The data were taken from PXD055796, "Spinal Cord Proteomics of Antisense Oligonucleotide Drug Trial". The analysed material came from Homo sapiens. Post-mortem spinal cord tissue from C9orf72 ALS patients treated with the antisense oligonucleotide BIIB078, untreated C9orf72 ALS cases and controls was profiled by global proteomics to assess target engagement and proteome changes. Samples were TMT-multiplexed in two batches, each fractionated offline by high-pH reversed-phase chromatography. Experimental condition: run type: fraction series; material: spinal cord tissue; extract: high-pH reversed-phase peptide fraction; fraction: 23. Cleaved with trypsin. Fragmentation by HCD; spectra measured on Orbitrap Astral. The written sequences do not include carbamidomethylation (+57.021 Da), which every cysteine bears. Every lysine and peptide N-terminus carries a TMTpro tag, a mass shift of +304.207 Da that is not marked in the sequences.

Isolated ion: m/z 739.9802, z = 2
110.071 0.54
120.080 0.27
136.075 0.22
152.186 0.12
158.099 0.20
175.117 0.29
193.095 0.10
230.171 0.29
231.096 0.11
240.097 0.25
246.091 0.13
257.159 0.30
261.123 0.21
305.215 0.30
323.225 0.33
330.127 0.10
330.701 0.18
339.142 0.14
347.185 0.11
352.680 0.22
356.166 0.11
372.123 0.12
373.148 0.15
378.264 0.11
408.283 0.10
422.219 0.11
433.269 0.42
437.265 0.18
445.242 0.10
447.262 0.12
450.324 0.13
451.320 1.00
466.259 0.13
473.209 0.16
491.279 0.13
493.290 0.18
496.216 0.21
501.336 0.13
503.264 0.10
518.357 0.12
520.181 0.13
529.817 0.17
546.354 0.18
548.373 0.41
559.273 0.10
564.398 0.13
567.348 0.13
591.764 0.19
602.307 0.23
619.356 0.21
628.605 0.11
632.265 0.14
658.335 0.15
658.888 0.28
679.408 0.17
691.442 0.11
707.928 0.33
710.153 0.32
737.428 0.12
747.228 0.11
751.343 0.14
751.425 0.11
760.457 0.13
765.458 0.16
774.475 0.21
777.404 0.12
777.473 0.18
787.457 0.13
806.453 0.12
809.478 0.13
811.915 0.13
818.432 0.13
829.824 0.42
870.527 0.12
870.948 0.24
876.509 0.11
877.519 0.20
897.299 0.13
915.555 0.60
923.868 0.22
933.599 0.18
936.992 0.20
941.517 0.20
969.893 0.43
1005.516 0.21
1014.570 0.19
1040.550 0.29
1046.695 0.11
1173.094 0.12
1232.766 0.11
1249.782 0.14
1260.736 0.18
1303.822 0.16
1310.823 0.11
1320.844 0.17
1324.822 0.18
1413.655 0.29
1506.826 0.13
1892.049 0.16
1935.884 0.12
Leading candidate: QLQQLLK - about even; else QLQQILK - about even
Observed mass: 1477.946 Da
Identified fragments for the leading candidate: y1 +K 451.320 | y2 +L 564.398 | y5 +QQL 933.599 | y6 +L 1046.695 | b1 +Q 433.269 | b2 +L 546.354 | b5 +QQL 915.555 | a2 518.357 | tag ion 305.215